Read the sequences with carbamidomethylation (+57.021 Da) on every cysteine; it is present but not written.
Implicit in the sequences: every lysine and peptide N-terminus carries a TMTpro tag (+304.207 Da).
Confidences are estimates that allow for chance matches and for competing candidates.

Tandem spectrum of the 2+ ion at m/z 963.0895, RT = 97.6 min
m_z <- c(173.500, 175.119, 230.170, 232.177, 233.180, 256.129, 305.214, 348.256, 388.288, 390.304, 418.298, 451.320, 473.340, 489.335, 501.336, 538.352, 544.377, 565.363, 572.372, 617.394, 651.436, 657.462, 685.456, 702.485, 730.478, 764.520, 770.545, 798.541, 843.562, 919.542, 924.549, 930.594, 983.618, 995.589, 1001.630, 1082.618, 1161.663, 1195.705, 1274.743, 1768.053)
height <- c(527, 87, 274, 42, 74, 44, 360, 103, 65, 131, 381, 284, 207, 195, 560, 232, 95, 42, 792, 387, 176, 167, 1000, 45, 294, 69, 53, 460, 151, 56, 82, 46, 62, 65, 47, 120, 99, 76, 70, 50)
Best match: LAQILSACILSK
Reliability: firm, 99%
Formula: C74[13C]14H155N17[15N]4O23S
Backbone bonds with an ion: 11 of 11
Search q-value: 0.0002
Peak annotations: tag ion = 305.214, a1+ = 390.304, b1+ = 418.298, y1+ = 451.320, b2+ = 489.335, y2+ = 538.352, b3+ = 617.394, y3+ = 651.436, a4+ = 702.485, b4+ = 730.478, y4+ = 764.520, b5+ = 843.562, y5+ = 924.549, b6+ = 930.594, b7-H2O+ = 983.618, y6+ = 995.589, b7+ = 1001.630, y7+ = 1082.618, b8+ = 1161.663, y8+ = 1195.705, b9+ = 1274.743

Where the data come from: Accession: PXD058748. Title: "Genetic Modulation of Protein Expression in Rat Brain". The sample material stems from Rattus norvegicus. Sample conditions: material: whole brain. Digest: trypsin. Recorded with HCD fragmentation (instrument: Orbitrap Fusion).